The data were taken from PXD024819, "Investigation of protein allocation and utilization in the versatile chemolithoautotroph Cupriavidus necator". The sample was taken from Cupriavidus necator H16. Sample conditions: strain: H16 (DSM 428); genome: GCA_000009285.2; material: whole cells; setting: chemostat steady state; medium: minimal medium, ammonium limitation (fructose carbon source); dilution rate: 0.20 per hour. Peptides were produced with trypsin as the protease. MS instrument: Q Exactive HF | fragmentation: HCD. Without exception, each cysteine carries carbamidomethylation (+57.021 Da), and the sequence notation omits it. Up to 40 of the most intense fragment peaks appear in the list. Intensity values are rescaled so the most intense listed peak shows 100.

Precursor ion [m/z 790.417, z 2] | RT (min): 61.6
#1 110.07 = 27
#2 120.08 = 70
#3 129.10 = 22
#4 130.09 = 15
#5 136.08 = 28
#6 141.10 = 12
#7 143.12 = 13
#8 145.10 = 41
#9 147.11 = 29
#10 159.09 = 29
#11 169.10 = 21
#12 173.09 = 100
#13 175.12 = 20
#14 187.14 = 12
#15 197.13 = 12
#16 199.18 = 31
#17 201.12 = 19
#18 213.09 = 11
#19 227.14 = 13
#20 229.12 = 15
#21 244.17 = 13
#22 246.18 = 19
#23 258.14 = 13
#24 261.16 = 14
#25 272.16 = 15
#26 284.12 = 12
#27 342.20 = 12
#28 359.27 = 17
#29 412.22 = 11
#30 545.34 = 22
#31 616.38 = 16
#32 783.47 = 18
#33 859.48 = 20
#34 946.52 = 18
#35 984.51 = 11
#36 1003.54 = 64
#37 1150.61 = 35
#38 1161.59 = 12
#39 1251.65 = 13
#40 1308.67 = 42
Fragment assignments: 147.11 = y1, 246.18 = y2, 359.27 = y3, 545.34 = y4, 616.38 = y5, 859.48 = y7, 946.52 = y8, 1003.54 = y9, 1150.61 = y10, 1251.65 = y11, 1308.67 = y12, 173.09 = b2, 272.16 = b3, 129.10 = y1-H2O, 130.09 = y1-NH3, 412.22 = b5-H2O, 145.10 = a2, 244.17 = a3, 258.14 = int. VGT, 120.08 = imm. F, 159.09 = imm. W
Potential peptides: {"TAVGTFGSGWAWLVK": "secure"}
PTMs: none | Elemental formula: C76H110N18O19 | Calculated monoisotopic mass: 1578.8195 Da | Neutral mass: 1578.819 Da